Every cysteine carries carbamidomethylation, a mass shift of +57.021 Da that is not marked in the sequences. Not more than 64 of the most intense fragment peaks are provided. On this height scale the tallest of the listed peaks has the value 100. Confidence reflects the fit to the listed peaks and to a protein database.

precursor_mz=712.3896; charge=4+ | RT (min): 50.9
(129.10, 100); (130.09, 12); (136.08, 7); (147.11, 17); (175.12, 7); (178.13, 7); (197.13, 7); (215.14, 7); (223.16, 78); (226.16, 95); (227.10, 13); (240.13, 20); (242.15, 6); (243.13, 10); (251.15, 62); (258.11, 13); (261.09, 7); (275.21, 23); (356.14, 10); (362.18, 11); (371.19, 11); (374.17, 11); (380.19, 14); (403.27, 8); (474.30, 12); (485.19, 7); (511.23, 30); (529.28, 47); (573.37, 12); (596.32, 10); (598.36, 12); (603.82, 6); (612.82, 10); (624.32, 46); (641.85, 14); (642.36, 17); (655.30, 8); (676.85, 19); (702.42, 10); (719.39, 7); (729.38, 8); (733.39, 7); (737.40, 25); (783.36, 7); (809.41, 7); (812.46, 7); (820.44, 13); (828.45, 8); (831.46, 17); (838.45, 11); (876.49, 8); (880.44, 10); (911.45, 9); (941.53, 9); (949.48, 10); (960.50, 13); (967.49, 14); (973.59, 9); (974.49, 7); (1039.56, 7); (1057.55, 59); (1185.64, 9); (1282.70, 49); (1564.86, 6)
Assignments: y_1 +K = 147.11; y_2 +K = 275.21; y_3 +Q = 403.27; y_4 +A = 474.30; y_5 +V = 573.37; y_6 +E = 702.42; y_7 +E = 831.46; y_8 +E = 960.50; y_9 +P = 1057.55; y_9++ = 529.28; y_10 +K = 1185.64; y_11 +P = 1282.70; y_11++ = 641.85; y_15++ = 876.49; b_2 +HI = 251.15; b_3 +E = 380.19; b_4 +M = 511.23; b_5 +I = 624.32; b_6 +L = 737.40; b_7 +T = 838.45; b_8 +E = 967.49; b_10++ +KE = 612.82; b_11++ +Q = 676.85; b_12++ +I = 733.39; y_1-H2O = 129.10; y_1-NH3 = 130.09; b_3-H2O = 362.18; b_6-H2O = 719.39; b_7-H2O = 820.44; b_8-H2O = 949.48; b_10-H2O++ = 603.82; a_2 = 223.16; a_5 = 596.32; internal-VP = 197.13; internal-LT = 215.14; internal-PK = 226.16; internal-PE = 227.10; internal-QI = 242.15; internal-IE = 243.13; internal-EQ = 258.11; internal-EM = 261.09; internal-PEE = 356.14; internal-EQI = 371.19; internal-IEM = 374.17; internal-PEEE = 485.19; internal-PEEEVA = 655.30; y_11++ isotope = 642.36
Candidate: HIEMILTEKEQIVPKPEEEVAQKK (99%)
Chemical formula: C126H212N32O40S
Theoretical neutral mass: 2845.5259 Da
Mass error: +1.2 ppm
Bonds covered: 22 of 23
Organism: Homo sapiens
Residues whose order the peaks leave open: H1-I2

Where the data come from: Organism(s): Homo sapiens. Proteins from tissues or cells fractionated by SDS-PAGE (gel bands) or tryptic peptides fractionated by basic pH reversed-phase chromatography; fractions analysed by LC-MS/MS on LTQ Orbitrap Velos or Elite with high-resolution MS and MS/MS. Recorded for this sample: clinical group: histologically normal; time: fetal; material: liver; extract: basic reversed-phase peptide fractionation; method: basic reversed-phase fractionation, LTQ Orbitrap Elite; fraction: 08. The technique used to fragment the peptides was HCD.